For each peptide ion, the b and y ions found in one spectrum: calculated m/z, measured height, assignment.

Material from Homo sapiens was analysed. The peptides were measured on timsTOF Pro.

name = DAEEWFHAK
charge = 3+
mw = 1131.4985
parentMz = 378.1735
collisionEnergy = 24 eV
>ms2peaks
355.209 100 y3
458.185 7 b7(2+)
502.277 59 y4
688.357 26 y5
817.399 79 y6

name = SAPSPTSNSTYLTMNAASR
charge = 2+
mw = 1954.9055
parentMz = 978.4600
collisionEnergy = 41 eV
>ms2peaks
262.151 59 y2
343.161 100 b4
541.262 45 b6
649.309 90 y6
829.369 50 b9
863.440 44 y8
1127.551 44 y10

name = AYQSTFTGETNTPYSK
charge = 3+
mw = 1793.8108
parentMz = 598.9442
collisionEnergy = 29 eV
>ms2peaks
405.703 100 y7(2+)
494.261 66 y4
709.352 15 y6
810.399 58 y7
996.463 54 y9

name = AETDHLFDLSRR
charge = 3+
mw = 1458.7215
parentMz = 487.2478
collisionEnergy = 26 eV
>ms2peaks
266.172 51 y4(2+)
397.219 40 y6(2+)
418.252 77 y3
453.761 55 y7(2+)
522.291 100 y8(2+)
579.804 64 y9(2+)
630.328 77 y10(2+)
646.363 34 y5
694.849 65 y11(2+)
793.432 40 y6
814.373 28 b7
906.516 24 y7

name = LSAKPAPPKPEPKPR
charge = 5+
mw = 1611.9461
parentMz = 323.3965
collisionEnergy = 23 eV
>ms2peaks
272.160 89 b3
400.267 78 y3
497.308 70 b5
497.319 100 y4
568.345 73 b6
626.362 84 y5
723.415 65 y6

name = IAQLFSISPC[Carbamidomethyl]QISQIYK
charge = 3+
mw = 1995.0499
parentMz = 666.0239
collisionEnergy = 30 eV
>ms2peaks
310.176 36 y2
313.187 70 b3
423.260 100 y3
426.271 41 b4
551.319 20 y4
568.792 84 y9(2+)
573.340 35 b5
612.308 86 y10(2+)
638.351 47 y5
660.372 86 b6
751.435 80 y6
773.456 22 b7
785.900 57 y13(2+)
860.488 21 b8
879.493 61 y7
1039.524 18 y8
1117.571 27 b10
1136.577 36 y9
1223.609 18 y10
1245.630 33 b11
1423.725 52 y12

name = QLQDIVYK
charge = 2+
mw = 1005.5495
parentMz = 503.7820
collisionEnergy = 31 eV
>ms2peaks
310.176 58 y2
409.245 52 y3
485.235 53 b4
522.329 34 y4
598.320 7 b5
637.356 79 y5
697.388 28 b6
765.414 100 y6
860.451 34 b7
878.498 43 y7

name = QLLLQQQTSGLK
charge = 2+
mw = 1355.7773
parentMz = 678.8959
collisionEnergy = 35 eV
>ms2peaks
355.234 52 b3
505.298 72 y5
633.357 100 y6
761.415 56 y7
889.474 40 y8
953.541 22 b8
1002.558 44 y9
1115.642 49 y10
1228.726 30 y11

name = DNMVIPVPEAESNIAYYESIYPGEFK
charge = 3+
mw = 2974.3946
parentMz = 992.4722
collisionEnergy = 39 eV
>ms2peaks
230.077 33 b2
294.181 54 y2
361.118 30 b3
460.186 100 b4
480.245 38 y4
573.270 99 b5
577.298 43 y5
616.795 51 y10(2+)
670.323 36 b6
698.327 37 y11(2+)
740.361 66 y6
769.391 26 b7
790.388 37 y13(2+)
853.445 31 y7
940.477 29 y8
955.446 30 y16(2+)
1069.520 27 y9
1104.013 33 y19(2+)
1202.073 43 y21(2+)
1232.583 5 y10
1258.615 9 y22(2+)
1308.149 18 y23(2+)
1395.647 9 y11
1396.641 4 b13
1466.684 4 y12